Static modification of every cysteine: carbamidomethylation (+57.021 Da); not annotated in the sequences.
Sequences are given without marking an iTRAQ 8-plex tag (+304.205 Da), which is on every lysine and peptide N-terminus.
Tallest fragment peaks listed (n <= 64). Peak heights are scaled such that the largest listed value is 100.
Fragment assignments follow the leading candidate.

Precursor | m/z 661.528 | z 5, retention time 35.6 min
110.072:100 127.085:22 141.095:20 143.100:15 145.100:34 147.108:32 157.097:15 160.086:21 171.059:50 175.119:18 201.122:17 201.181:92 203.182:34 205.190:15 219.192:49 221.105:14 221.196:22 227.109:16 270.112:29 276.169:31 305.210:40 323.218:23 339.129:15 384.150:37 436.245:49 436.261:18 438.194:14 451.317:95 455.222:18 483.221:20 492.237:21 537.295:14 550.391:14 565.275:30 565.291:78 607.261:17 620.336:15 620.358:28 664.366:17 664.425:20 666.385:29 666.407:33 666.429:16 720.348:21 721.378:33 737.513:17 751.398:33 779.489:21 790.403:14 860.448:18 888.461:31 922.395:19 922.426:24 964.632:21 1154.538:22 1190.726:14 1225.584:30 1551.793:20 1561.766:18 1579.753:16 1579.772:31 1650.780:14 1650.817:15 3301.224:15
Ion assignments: 451.317 [y1 +K]; 666.407 [y4 +GAS]; 779.489 [y5 +L]; 436.261 [b1 +M]; 565.291 [b2 +E]; 664.366 [b3 +V]; 721.378 [b4 +G]; 537.295 [a2]; 110.072 [H immonium]; 305.210 [whole tag]
Putative IDs:
1. MEVGPTMVGDEHSDPELMQHLGASK [probable]
Chemical formula: C126[13C]14H227N37[15N]2O46S3 | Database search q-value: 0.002 | Protein match: GTP cyclohydrolase 1 feedback regulatory protein (Gchfr, P99025) | Protein positions: 12-36 | Precursor neutral mass: 3302.604 Da | Residues the ladder does not order: P5-H20, G22-S24

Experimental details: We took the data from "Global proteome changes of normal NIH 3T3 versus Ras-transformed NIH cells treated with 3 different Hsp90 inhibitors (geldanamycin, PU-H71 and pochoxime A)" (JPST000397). The specimen is from Mus musculus. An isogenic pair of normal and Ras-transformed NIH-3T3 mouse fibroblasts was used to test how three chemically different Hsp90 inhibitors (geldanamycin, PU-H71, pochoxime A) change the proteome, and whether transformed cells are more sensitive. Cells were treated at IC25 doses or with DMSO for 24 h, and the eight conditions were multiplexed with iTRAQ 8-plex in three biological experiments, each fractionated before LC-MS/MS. Recorded for this sample: material: cultured fibroblast cells; time: 24 h treatment; medium: DMEM with 10% fetal bovine serum; mixed in run: normal NIH-3T3 and Ras-transformed NIH-3T3 cells treated with vehicle (DMSO), geldanamycin, PU-H71 or pochoxime A. The proteins had been digested by trypsin. Recorded on TripleTOF 5600.